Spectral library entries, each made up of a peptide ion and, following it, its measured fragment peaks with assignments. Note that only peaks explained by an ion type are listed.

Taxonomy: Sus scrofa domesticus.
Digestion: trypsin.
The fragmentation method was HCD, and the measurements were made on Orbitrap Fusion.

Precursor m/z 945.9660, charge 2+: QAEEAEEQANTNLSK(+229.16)
| 102.055 | 176 | E immonium,
| 172.108 | 163 | a2,
| 173.092 | 82 | internal AE-28,
| 182.092 | 374 | b2-18,
| 183.076 | 334 | b2-17,
| 200.102 | 343 | b2,
| 201.086 | 368 | internal AE,
| 230.170 | 469 | intact tag,
| 240.098 | 165 | internal EQ-18,
| 241.081 | 482 | internal EE-18,
| 258.108 | 94 | internal EQ,
| 259.092 | 596 | internal EE,
| 311.135 | 336 | b3-18,
| 312.119 | 916 | b3-17,
| 329.145 | 478 | b3,
| 330.129 | 473 | internal AEE,
| 376.275 | 659 | y1,
| 401.166 | 86 | internal AEEA,
| 440.177 | 425 | b4-18,
| 441.161 | 503 | b4-17,
| 458.189 | 181 | b4,
| 463.307 | 999 | y2,
| 511.214 | 226 | b5-18,
| 512.199 | 306 | b5-17,
| 529.222 | 109 | b5,
| 576.391 | 485 | y3,
| 640.257 | 203 | b6-18,
| 641.242 | 133 | b6-17,
| 673.408 | 120 | y4-17,
| 690.433 | 561 | y4,
| 769.299 | 97 | b7-18,
| 791.480 | 593 | y5,
| 888.500 | 213 | y6-17,
| 905.524 | 750 | y6,
| 937.459 | 118 | prec-17^2+,
| 959.534 | 184 | y7-17,
| 969.378 | 84 | b9-17,
| 976.560 | 793 | y7,
| 1087.594 | 178 | y8-17,
| 1104.616 | 267 | y8,
| 1233.659 | 265 | y9,
| 1362.704 | 90 | y10,
| 1433.741 | 102 | y11
Probability correct: 0.99